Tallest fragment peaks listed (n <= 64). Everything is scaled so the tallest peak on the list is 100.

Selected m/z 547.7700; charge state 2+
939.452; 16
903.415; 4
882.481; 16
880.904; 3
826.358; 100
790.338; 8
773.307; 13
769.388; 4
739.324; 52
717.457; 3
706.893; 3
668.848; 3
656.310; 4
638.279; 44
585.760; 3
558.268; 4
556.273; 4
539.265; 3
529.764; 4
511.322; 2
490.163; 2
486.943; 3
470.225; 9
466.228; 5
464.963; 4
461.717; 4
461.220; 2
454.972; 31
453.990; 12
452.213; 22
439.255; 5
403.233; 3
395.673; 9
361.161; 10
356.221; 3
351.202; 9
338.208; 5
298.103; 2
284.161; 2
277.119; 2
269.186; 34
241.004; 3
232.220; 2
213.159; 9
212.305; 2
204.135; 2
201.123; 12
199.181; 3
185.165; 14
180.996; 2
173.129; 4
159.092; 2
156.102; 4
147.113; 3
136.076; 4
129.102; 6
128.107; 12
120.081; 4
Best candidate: (ac)-LLSTGDDFGK
Posterior probability: 0.99
Source protein: Echinoderm microtubule-associated protein-like 1 (EML1, O00423); Taxon: Homo sapiens; Order not fixed by the main ion series: G5-D6
Identified fragments:
939.452; 16 y9
903.415; 4 ?
882.481; 16 ?
880.904; 3 ?
826.358; 100 y8
790.338; 8 ?
773.307; 13 ?
769.388; 4 ?
739.324; 52 y7
717.457; 3 ?
706.893; 3 ?
668.848; 3 ?
656.310; 4 ?
638.279; 44 y6
585.760; 3 ?
558.268; 4 ?
556.273; 4 ?
539.265; 3 parent-NH3²⁺
529.764; 4 ?
511.322; 2 ?
490.163; 2 ?
486.943; 3 ?
470.225; 9 y9²⁺
466.228; 5 y4
464.963; 4 ?
461.717; 4 y9-NH3²⁺
461.220; 2 y9-H2O²⁺
454.972; 31 ?
453.990; 12 ?
452.213; 22 ?
439.255; 5 b4-H2O
403.233; 3 ?
395.673; 9 ?
361.161; 10 y7-H2O²⁺
356.221; 3 b3
351.202; 9 y3
338.208; 5 b3-H2O
298.103; 2 ?
284.161; 2 ?
277.119; 2 ?
269.186; 34 b2
241.004; 3 ?
232.220; 2 ?
213.159; 9 ?
212.305; 2 ?
204.135; 2 y2
201.123; 12 LS internal
199.181; 3 ?
185.165; 14 ?
180.996; 2 ?
173.129; 4 LS-CO internal
159.092; 2 ?
156.102; 4 b1
147.113; 3 y1
136.076; 4 ?
129.102; 6 y1-H2O
128.107; 12 a1
120.081; 4 imm F

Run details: The sample was prepared from Homo sapiens. Proteolysis was carried out with trypsin. Fragmentation was done with HCD.